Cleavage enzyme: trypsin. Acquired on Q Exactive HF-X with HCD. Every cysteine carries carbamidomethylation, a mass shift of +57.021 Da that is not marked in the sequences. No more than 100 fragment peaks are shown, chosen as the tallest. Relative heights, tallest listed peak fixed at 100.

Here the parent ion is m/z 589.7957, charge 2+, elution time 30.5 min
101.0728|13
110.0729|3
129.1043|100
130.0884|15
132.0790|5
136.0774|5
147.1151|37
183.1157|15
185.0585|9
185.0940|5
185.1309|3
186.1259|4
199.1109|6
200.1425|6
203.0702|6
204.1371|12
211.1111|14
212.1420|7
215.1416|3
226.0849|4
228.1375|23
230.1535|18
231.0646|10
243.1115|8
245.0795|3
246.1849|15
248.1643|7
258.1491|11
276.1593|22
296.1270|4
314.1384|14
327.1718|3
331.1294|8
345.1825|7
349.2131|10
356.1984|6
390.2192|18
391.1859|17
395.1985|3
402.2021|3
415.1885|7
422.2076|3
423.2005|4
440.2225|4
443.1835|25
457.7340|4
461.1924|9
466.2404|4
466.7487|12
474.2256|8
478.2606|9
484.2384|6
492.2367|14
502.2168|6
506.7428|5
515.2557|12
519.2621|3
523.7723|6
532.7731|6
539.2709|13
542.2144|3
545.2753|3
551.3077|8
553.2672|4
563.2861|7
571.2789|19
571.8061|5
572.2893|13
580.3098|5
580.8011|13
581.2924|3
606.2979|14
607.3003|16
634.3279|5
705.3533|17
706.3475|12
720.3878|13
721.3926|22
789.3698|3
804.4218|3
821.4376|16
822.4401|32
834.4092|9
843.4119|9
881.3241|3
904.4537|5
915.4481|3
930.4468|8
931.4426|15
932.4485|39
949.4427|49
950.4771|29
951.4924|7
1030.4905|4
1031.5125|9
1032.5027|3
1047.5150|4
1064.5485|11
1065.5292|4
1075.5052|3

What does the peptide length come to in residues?
Its length is 10 residues.

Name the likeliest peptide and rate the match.
TKDEVSEWGK (0.99)

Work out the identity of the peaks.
{"147.1151": "y1", "204.1371": "y2", "390.2192": "y3", "519.2621": "y4", "606.2979": "y5", "834.4092": "y7", "949.4427": "y8", "539.2709": "y9²⁺", "230.1535": "b2", "345.1825": "b3", "474.2256": "b4", "789.3698": "b7", "129.1043": "y1-H2O", "130.0884": "y1-NH3", "186.1259": "y2-H2O", "212.1420": "b2-H2O", "327.1718": "b3-H2O"}
Another precursor seems to contribute: LNQTLEETTK, 2+, precursor 588.82. Ions: b2 228.1375, y2 248.1643, y3 349.2131, b3 356.1984, y4 478.2606, y5 607.3003, y6 720.3878, y7 821.4376